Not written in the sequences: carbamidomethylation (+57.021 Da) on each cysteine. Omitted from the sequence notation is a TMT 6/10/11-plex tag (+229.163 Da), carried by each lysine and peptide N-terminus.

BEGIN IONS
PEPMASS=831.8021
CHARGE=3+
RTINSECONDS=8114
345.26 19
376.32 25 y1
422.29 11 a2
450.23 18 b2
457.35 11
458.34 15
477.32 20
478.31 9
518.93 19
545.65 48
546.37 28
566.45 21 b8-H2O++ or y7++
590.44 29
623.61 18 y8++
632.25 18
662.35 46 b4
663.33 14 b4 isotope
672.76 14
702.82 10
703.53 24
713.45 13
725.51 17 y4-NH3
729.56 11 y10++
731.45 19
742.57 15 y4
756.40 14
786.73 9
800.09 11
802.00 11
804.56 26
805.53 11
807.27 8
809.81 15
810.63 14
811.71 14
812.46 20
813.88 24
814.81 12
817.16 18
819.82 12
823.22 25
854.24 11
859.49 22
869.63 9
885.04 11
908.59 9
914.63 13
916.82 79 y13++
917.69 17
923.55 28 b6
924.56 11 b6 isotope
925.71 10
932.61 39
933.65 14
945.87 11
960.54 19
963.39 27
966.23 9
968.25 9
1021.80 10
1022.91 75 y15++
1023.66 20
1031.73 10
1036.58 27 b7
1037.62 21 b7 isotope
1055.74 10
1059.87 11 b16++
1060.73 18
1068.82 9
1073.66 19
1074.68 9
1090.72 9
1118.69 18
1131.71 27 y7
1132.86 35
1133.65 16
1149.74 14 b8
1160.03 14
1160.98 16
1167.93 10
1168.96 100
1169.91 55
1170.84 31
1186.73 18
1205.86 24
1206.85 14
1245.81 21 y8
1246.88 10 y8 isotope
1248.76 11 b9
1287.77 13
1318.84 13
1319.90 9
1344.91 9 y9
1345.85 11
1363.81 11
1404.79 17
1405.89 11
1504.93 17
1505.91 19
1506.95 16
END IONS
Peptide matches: {"GYPDFNLIVNPYEPIRK": "near certain"}
Monoisotopic mass: 2492.3833 Da
Cleavages seen: 9 of 16
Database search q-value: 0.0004
Species: Homo sapiens
Measured neutral mass: 2492.384 Da
Order not fixed by the main ion series: G1-Y2, P3-D4, F5-N6, P11-E13, P14-R16

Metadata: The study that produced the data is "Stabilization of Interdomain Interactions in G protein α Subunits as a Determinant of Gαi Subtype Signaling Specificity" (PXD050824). Taxon: Homo sapiens. Peptides were produced with trypsin as the protease. The spectra come from Orbitrap Fusion, and fragmentation was by CID. MS2 resolution: low (0.5 m/z tolerance).